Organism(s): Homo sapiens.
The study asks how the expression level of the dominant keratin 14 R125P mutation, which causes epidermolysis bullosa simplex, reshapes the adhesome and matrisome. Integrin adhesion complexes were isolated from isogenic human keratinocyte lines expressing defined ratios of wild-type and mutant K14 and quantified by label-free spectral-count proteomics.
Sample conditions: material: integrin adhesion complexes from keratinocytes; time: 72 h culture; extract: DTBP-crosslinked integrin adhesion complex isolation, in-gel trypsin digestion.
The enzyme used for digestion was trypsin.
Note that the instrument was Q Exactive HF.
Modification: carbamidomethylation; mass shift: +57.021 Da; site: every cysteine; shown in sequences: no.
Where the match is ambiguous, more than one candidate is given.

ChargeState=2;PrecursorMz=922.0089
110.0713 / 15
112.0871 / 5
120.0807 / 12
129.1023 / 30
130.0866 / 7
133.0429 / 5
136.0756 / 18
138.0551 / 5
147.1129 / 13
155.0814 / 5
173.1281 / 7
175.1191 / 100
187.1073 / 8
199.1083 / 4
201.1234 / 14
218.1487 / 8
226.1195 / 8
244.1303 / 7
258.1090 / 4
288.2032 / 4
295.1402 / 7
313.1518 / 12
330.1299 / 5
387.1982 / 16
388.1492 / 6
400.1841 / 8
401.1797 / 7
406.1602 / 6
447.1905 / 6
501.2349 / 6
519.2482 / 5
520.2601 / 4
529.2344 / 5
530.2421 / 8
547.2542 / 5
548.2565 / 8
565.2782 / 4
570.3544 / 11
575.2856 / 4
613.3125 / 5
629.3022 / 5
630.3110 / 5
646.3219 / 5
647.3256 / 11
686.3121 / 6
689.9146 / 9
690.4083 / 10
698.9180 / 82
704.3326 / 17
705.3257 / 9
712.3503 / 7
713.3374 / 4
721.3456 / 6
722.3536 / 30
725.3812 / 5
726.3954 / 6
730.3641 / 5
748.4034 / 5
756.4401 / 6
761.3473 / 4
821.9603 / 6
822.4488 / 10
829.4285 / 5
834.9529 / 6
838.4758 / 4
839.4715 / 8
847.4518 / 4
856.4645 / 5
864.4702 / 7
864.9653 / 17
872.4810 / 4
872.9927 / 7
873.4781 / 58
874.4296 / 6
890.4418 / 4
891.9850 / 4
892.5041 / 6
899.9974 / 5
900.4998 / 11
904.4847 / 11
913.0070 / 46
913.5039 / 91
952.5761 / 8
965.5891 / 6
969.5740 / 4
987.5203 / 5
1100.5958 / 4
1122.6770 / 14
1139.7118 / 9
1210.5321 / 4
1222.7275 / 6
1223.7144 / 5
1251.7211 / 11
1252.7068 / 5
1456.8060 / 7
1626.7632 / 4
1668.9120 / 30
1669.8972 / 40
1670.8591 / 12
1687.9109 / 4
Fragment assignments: 112.0871: imm. R-NH3, 173.1281: a2, 175.1191: y1, 201.1234: b2, 244.1303: int DK, 387.1982: y3, 447.1905: b4, 570.3544: y10^2+, 575.2856: b5, 613.3125: y5-NH3, 686.3121: b6-H2O, 689.9146: y12-H2O^2+, 690.4083: y12-NH3^2+, 698.9180: y12^2+, 704.3326: b6, 726.3954: y6-NH3, 756.4401: y13^2+, 761.3473: b7, 821.9603: y14^2+, 834.9529: b15^2+, 838.4758: y7-H2O, 839.4715: y7-NH3, 872.4810: y15^2+, 874.4296: b8, 913.0070: precursor-H2O^2+, 913.5039: precursor-NH3^2+, 952.5761: y8-NH3, 969.5740: y8, 987.5203: b9, 1100.5958: b10, 1122.6770: y10-NH3, 1139.7118: y10, 1251.7211: y11-NH3, 1456.8060: b13, 1668.9120: b15
Top candidate: VTMDKEGLLLLSRPDR, confident
PTMs: none
Calculated mass: 1842.0033 Da
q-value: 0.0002
From protein: Inter-alpha-trypsin inhibitor heavy chain H4 (ITIH4, Q3T052)
Neutral mass: 1842.003 Da